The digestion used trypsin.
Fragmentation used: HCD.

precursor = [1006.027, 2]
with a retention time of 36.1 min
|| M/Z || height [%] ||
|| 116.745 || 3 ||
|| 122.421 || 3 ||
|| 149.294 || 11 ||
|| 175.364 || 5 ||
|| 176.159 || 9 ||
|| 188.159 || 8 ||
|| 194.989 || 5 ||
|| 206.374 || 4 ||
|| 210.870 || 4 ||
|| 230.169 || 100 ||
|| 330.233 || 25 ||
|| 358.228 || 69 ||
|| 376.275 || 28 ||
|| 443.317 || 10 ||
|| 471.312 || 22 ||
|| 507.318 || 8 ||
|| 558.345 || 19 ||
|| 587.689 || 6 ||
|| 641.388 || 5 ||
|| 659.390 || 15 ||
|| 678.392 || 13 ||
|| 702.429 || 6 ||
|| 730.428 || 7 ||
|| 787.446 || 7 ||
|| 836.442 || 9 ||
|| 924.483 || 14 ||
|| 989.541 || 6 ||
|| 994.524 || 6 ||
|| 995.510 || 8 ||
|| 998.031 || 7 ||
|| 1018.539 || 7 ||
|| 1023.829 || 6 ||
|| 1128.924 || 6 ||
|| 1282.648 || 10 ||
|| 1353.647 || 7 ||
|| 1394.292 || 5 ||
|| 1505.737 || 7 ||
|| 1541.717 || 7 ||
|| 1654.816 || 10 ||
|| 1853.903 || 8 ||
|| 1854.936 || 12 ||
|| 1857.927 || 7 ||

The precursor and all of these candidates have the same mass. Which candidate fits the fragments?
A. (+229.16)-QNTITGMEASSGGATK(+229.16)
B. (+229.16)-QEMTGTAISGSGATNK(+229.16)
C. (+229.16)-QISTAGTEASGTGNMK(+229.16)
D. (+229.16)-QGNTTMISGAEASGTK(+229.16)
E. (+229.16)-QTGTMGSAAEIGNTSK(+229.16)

C fits best.

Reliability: 99%
Peak identities: 230.169 cleaved tag, 358.228 b_1, 376.275 y_1, 330.233 a_1, 471.312 b_2, 558.345 b_3, 659.390 b_4, 443.317 a_2, 836.442 y_6, 507.318 y_2, 787.446 b_6, 730.428 b_5, 994.524 y_8, 702.429 a_5, 641.388 b_4-H2O